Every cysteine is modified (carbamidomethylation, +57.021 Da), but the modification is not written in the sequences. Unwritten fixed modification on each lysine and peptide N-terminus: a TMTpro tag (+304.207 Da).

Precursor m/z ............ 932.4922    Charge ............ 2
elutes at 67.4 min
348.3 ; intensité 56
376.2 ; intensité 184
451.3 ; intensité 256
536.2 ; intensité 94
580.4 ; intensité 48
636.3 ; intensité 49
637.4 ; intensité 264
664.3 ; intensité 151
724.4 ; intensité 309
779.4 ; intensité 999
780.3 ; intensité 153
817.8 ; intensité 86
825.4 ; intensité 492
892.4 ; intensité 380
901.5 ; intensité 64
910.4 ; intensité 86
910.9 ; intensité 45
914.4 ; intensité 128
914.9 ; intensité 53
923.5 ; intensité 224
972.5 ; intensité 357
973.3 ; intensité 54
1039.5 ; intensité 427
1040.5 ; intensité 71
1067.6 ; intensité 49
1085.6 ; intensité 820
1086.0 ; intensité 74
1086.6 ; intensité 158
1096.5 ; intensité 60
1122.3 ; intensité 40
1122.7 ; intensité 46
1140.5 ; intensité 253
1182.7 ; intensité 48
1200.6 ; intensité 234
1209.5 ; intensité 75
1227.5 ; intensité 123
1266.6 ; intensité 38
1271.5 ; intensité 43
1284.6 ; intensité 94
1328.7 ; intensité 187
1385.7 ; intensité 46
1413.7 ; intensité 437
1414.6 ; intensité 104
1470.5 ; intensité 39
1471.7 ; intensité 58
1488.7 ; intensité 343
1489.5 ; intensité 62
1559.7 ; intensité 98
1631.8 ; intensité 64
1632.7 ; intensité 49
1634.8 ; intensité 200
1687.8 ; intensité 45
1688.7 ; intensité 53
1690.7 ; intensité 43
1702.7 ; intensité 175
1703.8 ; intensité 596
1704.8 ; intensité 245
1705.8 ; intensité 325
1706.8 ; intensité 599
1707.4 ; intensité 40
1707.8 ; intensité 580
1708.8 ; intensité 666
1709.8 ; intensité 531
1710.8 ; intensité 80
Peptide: ACGADLFTSGEK - 99%
Chemical formula: C68[13C]14H132N16[15N]4O26S
Calculated monoisotopic mass: 1862.9693 Da
Precursor mass error: +0.3 ppm
Backbone bonds with an ion: 11 of 11
Organism: Streptomyces formicae
Measured neutral mass: 1862.970 Da
Stretches of unproven order: none
Fragment annotation: 348.3 a1, 376.2 b1, 451.3 y1, 536.2 b2, 580.4 y2, 637.4 y3, 664.3 b4, 724.4 y4, 779.4 b5, 780.3 b5 M+1, 825.4 y5, 892.4 b6, 923.5 prec-H2O^2, 972.5 y6, 1039.5 b7, 1040.5 b7 M+1, 1067.6 y7-H2O, 1085.6 y7, 1122.7 b8-H2O, 1140.5 b8, 1182.7 y8-H2O, 1200.6 y8, 1209.5 b9-H2O, 1227.5 b9, 1266.6 b10-H2O, 1271.5 y9, 1284.6 b10, 1328.7 y10, 1385.7 a11, 1413.7 b11, 1414.6 b11 M+1, 1471.7 y11-NH3, 1488.7 y11

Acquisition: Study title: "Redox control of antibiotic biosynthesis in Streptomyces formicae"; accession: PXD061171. Organism(s): Streptomyces formicae. Experimental condition: material: whole-cell biomass; medium: SFM agar; time: 5 days growth. enzyme=trypsin. For these measurements the instrument was Orbitrap Eclipse and fragmentation was done by CID. Fragment masses are of low resolution, good to about 0.5 m/z.